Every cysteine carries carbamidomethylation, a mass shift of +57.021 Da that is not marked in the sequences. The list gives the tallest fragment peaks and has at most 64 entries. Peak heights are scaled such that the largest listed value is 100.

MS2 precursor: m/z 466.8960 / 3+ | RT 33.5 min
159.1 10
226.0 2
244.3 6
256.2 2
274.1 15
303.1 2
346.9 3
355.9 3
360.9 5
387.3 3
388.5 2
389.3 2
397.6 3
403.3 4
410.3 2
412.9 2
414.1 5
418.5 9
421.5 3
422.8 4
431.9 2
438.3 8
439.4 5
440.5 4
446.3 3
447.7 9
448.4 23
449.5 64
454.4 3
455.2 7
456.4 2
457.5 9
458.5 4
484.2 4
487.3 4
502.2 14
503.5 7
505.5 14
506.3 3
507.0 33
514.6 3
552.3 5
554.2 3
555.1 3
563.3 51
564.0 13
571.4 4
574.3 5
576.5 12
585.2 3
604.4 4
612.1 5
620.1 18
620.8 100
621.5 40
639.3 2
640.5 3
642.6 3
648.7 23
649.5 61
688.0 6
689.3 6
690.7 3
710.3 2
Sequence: TGDLDAHIAW(+15.99)QR
Chance of being right: 90%
Error: -1.9 ppm; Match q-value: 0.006; Measured neutral mass: 1397.666 Da
Marked peaks: 303.1 (y2); 576.5 (y4); 689.3 (y5); 449.5 (y7 2+); 507.0 (y8 2+); 563.3 (y9 2+); 620.8 (y10 2+); 649.5 (y11 2+); 159.1 (b2); 274.1 (b3); 387.3 (b4); 502.2 (b5); 710.3 (b7); 447.7 (b9 2+); 487.3 (y3-H2O); 484.2 (b5-H2O)

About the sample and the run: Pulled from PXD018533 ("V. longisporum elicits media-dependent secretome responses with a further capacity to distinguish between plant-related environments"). The sample comes from Verticillium longisporum. Sample details: strain: Vl43; material: culture supernatant (exoproteome); medium: simulated xylem medium; time: 4 days in test medium after 4 days pre-culture. Proteins were cut into peptides with trypsin. Note that the data were acquired on LTQ Orbitrap Velos with CID fragmentation. Fragment tolerance: 0.5 m/z.